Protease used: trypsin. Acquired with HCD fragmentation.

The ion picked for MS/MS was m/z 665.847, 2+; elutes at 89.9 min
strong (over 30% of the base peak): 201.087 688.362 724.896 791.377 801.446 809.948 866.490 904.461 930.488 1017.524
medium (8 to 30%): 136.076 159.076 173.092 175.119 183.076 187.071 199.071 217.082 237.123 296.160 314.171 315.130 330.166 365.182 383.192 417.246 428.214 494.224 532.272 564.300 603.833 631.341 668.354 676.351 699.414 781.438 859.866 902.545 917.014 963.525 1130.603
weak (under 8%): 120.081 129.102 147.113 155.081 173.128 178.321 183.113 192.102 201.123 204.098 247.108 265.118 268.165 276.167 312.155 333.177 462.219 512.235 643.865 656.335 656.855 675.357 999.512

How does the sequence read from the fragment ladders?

A neutral mass of 1329.679 Da follows from the precursor at m/z 665.847 with charge 2+.

From a start of water plus a proton (19.018), the y ions read from the C-terminal end:
y1 175.119: +156.101 = R
y3 417.246: +242.127 = maybe E + L/I, or K + N; order not shown
y4 532.272: +115.026 = D
y5 631.341: +99.069 = V
y6 688.362: +57.021 = G
y7 801.446: +113.084 = L/I
y8 930.488: +129.042 = E
y9 1017.524: +87.036 = S
y10 1130.603: +113.079 = L/I
Taking the last y ion from MH+ leaves 200.08 = maybe A + E; order not shown

The b series goes from the N-terminus, and its starting value is a proton (1.007):
b2 201.087: +200.080 = maybe A + E; order not shown
b3 314.171: +113.084 = L/I

These singly charged ions give only part of the sequence: <gap 200.080>LSELGVD<gap 242.127>R. I and L are not distinguished.

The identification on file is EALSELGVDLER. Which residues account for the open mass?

200.080 = EA (calculated 200.080)
242.127 = LE (calculated 242.127)
The peptide's calculated mass is 1329.678 Da.

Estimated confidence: firm, 99%
Explained peaks:
173.092 → a2
173.128 → int. LS-CO
175.119 → y1
183.076 → b2-H2O
183.113 → int. LS-H2O
199.071 → int. SE-H2O
201.087 → b2
201.123 → int. LS
217.082 → int. SE
296.160 → b3-H2O
312.155 → int. LSE-H2O
314.171 → b3
330.166 → int. LSE
383.192 → b4-H2O
417.246 → y3
512.235 → b5-H2O
532.272 → y4
631.341 → y5
688.362 → y6
801.446 → y7
930.488 → y8
999.512 → y9-H2O
1017.524 → y9
1130.603 → y10
Likely interfering peptide: DAQLLDTLEGEK/2 at m/z 666.34, with y1 147.113, b2 187.071, b3 315.130, y3 333.177, b4 428.214, y4 462.219, y6 676.351, y7 791.377, y8 904.461